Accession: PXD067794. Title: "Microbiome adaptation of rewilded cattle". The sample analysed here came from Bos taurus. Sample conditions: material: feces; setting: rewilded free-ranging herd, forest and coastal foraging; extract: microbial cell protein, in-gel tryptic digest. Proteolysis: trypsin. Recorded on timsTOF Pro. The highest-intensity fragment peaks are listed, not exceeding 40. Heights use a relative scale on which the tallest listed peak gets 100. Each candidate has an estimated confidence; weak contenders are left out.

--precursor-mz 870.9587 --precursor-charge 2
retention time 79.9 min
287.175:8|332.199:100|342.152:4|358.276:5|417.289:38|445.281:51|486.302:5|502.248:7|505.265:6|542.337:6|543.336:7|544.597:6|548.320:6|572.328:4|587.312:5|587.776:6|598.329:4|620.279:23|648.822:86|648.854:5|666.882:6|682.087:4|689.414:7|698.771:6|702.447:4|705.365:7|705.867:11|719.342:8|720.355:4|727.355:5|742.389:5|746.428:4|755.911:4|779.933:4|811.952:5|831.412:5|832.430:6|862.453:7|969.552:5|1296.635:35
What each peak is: 620.279 is y4+, 719.342 is y5+, 832.430 is y6+, 1296.635 is y10+, 648.822 is y10++, 705.365 is y11++, 332.199 is b3+, 445.281 is b4+, 542.337 is b5+, 746.428 is b7+, 417.289 is a4+, 862.453 is prec-NH3++, 705.867 is y11++ M+1
Suggested sequence: IAFLPFGYLVDQW[Oxidation]R - 0.70
Neutral mass: 1739.903 Da